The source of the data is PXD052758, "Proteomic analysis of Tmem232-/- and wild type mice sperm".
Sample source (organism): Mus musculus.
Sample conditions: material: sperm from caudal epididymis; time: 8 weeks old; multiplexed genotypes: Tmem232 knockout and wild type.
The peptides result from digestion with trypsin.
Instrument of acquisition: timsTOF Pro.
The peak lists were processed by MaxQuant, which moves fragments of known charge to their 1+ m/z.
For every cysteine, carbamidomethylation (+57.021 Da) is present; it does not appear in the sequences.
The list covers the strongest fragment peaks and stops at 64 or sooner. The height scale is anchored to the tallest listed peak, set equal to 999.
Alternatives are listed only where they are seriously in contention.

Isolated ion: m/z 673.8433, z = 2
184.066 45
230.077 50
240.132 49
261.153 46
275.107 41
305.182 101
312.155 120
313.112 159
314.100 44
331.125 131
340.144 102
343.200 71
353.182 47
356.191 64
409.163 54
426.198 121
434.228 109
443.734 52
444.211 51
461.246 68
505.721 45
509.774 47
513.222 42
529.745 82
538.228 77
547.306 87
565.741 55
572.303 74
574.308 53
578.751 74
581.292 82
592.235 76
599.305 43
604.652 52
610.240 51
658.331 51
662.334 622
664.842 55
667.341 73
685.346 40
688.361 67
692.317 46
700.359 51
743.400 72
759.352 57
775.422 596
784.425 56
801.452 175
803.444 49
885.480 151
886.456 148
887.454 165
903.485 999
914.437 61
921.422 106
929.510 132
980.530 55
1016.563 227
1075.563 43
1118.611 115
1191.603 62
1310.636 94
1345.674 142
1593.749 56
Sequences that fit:
#1 NDTIQIDLETGK (0.99)
PTMs: none; Chemical formula: C56H95N15O23; Calculated monoisotopic mass: 1345.6725 Da; Error: -0.4 ppm; Matched intensity: 58%; Cleavages seen: 8 of 11; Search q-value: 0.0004; From protein: Small ribosomal subunit protein eS4 (Rps4x, P62702); Organism: Mus musculus; Peptide ends: one end was not made by the enzyme
Fragment assignments: b2 230.077; y3 305.182; b3-H2O 313.112; b3-NH3 314.100; b3 331.125; int TIQ 343.200; b4-H2O 426.198; y4 434.228; y8-NH3^2 443.734; b4 444.211; y5 547.306; y6 662.334; prec-H2O^2 664.842; b6-H2O 667.341; b6 685.346; y7 775.422; y8-H2O 885.480; y8-NH3 886.456; y8-NH3+i 887.454; y8 903.485; y9 1016.563